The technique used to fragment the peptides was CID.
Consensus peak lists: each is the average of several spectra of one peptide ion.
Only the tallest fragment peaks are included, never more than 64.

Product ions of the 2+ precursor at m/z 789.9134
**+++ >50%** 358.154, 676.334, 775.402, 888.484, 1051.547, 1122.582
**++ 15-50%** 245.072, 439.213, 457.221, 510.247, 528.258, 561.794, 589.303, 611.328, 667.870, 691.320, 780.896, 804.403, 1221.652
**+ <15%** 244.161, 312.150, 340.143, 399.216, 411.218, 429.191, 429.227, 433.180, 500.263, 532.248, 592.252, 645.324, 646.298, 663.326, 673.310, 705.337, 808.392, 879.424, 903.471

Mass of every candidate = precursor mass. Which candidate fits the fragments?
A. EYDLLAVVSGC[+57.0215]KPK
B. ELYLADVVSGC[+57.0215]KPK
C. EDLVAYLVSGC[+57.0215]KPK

Answer: C, EDLVAYLVSGC[+57.0215]KPK.

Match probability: 99%
Explained peaks: {"y7": 775.402, "y10": 1122.582, "y6": 676.334, "y8": 888.484, "y9": 1051.547, "b3": 358.154, "b5": 528.258, "b4": 457.221, "b6": 691.320, "y5": 589.303, "b2": 245.072, "b7": 804.403, "parent-H2O++": 780.896, "y12++": 667.870, "y11++": 611.328, "b5-H2O": 510.247, "y11": 1221.652, "b4-H2O": 439.213, "y10++": 561.794, "a4": 429.227, "b3-H2O": 340.143, "y2": 244.161, "a6": 663.326, "a5": 500.263, "b8": 903.471, "b6-H2O": 673.310, "int SGC[+57.0215]K": 433.180, "int DLVA": 399.216}